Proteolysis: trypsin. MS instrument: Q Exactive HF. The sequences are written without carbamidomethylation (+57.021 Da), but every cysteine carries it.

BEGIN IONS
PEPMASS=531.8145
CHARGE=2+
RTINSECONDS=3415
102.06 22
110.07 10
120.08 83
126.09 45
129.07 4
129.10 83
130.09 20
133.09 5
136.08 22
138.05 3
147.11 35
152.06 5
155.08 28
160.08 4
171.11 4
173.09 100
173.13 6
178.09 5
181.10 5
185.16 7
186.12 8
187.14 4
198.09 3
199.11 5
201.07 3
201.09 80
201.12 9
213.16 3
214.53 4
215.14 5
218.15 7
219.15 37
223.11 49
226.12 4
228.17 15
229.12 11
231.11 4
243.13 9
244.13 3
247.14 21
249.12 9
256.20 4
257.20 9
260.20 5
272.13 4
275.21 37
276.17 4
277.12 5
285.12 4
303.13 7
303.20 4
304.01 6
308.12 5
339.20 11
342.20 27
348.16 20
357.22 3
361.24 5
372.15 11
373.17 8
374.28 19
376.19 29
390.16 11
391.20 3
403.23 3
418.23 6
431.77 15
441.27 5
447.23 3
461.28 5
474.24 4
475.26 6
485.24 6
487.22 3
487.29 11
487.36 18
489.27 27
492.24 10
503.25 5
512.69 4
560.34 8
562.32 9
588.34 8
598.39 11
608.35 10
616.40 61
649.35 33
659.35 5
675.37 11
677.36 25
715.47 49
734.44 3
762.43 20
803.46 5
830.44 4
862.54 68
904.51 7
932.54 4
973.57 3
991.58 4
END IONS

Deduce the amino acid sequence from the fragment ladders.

The precursor at m/z 531.8145, charge 2+, has a neutral mass of 1061.614 Da.

y ladder as read from the C-terminus, with water plus a proton (19.018) as the base:
y1 147.11: +128.09 = K
y2 275.21: +128.10 = K
y3 374.28: +99.07 = V
y4 487.36: +113.08 = L/I
y5 616.40: +129.04 = E
y6 715.47: +99.07 = V
y7 862.54: +147.07 = F
y8 991.58: +129.04 = E
Gap between the last y ion and the whole peptide (MH+): 71.04 = A

b ladder, read from the N-terminal end, beginning with a proton (1.007):
b2 201.09: +200.08 = a gap, perhaps A + E
b3 348.16: +147.07 = F
b4 447.23: +99.07 = V

Assigned peptide AEFVELVKK, theoretical mass 1061.612 Da. The masses do not tell L from I, so that choice is not read from the ladders.

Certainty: high
Matched peaks: 147.11 y1+, 275.21 y2+, 374.28 y3+, 487.36 y4+, 616.40 y5+, 715.47 y6+, 862.54 y7+, 431.77 y7++, 991.58 y8+, 201.09 b2+, 348.16 b3+, 447.23 b4+, 129.10 y1-H2O+, 130.09 y1-NH3+, 257.20 y2-H2O+, 598.39 y5-H2O+, 973.57 y8-H2O+, 487.29 y8-H2O++, 173.09 a2+, 185.16 int(LV-CO), 201.12 int(VE-CO), 213.16 int(LV), 215.14 int(EL-CO), 219.15 int(FV-CO), 228.17 int(VK), 229.12 int(VE), 243.13 int(EL), 247.14 int(FV), 249.12 int(EF-CO), 277.12 int(EF), 342.20 int(VEL), 376.19 int(EFV), 441.27 int(VELV), 489.27 int(FVEL), 102.06 immonium E, 120.08 immonium F